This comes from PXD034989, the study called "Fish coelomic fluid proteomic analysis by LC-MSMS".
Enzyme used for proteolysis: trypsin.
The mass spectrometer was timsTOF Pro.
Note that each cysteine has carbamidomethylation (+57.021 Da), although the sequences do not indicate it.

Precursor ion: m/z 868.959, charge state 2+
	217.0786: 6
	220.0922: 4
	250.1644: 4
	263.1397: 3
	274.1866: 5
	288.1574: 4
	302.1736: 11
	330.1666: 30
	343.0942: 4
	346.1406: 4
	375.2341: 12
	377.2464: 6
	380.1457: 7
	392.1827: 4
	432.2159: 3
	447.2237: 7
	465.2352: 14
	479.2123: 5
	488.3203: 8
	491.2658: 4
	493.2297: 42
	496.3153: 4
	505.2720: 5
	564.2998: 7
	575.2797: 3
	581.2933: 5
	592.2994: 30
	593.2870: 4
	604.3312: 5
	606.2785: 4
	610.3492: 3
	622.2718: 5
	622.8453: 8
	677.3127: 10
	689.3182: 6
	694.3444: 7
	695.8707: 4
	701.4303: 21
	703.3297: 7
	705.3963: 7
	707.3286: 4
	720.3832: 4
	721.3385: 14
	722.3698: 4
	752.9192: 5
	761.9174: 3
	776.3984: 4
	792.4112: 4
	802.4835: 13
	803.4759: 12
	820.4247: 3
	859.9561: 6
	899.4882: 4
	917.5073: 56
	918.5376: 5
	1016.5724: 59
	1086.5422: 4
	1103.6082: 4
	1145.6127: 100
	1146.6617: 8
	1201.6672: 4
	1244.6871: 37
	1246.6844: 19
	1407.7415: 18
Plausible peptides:
1) TDLYVEVDTNVITVR (confidence 99%)
Molecular formula: C76H125N19O27
Bonds covered: 11 of 14
Measured neutral mass: 1735.903 Da
Order taken from the database: T1-D2, N10-V11, V14-R15
Annotation:
- 217.0786: b2
- 263.1397: YV internal
- 274.1866: y2
- 302.1736: a3
- 330.1666: b3
- 375.2341: y3
- 392.1827: DLY internal
- 465.2352: a4
- 488.3203: y4
- 493.2297: b4
- 564.2998: y10-H2O^2
- 592.2994: b5
- 622.8453: y11^2
- 695.8707: y12-NH3^2
- 701.4303: y6
- 703.3297: b6-H2O
- 721.3385: b6
- 802.4835: y7
- 859.9561: parent-H2O^2
- 899.4882: y8-H2O
- 917.5073: y8
- 1016.5724: y9
- 1145.6127: y10
- 1244.6871: y11
- 1407.7415: y12